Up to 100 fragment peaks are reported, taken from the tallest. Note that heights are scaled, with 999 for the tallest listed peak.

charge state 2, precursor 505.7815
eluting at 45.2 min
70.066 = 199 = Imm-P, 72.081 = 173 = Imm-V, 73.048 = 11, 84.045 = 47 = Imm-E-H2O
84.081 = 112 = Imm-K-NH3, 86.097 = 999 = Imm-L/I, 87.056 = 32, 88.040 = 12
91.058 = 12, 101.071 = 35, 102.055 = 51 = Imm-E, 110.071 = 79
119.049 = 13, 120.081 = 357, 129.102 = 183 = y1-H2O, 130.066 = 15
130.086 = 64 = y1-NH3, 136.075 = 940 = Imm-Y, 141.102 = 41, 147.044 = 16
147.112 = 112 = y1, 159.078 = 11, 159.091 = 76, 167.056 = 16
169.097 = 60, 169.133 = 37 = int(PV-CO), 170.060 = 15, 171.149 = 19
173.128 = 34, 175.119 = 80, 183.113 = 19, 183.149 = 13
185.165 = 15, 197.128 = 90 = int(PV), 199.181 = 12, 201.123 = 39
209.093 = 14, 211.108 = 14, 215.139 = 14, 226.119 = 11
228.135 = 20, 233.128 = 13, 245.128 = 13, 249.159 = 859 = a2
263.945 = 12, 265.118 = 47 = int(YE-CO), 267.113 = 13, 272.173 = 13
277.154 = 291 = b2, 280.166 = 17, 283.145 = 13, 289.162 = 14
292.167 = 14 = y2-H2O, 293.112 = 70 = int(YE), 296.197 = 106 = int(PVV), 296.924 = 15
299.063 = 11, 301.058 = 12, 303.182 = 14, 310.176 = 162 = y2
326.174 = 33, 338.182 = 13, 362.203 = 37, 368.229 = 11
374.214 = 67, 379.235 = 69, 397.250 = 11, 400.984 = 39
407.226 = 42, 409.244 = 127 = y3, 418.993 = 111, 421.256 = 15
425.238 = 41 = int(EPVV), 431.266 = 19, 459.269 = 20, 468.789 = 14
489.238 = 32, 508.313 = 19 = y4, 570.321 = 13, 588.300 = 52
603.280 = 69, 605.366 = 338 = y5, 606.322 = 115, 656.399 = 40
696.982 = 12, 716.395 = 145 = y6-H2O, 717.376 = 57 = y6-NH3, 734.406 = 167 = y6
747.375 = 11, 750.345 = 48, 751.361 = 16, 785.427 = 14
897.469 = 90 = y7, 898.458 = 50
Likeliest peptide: LYEPVVYK
Reliability: very strong
Modifications: none
Explained intensity: 71%
Backbone bonds with an ion: 7 of 7
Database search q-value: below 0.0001
Neutral mass: 1009.548 Da
Residues whose order the peaks leave open: none

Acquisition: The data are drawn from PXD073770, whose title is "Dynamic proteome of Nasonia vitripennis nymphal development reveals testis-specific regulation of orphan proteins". Sample species: Nasonia vitripennis. The enzyme used for digestion was trypsin. The peptides were measured on Q Exactive HF.